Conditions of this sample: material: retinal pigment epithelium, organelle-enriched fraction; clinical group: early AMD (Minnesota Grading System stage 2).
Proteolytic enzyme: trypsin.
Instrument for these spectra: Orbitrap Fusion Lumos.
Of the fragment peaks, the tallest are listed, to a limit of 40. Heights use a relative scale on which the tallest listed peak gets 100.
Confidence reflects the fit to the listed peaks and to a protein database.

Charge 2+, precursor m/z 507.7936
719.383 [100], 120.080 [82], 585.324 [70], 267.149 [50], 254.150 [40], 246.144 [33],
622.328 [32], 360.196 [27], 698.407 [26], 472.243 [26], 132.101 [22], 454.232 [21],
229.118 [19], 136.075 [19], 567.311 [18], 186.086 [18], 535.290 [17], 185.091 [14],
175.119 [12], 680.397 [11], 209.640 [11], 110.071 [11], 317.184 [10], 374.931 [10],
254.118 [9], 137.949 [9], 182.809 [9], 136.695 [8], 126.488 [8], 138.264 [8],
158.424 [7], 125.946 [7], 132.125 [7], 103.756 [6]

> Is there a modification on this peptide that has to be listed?
No modifications to list.

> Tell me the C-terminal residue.
Leucine or isoleucine, symbol L/I.

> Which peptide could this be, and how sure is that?
SPSSLLIANL
Certainty: firm, 99%

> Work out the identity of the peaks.
132.10 y1 | 185.09 b2 | 229.12 y2-17 | 246.14 y2 | 254.12 b3-18 | 317.18 y3 | 454.23 b5-18 | 472.24 b5 | 567.31 b6-18 | 585.32 b6 | 680.40 b7-18 | 698.41 b7

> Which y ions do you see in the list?
y1, y2 and y3.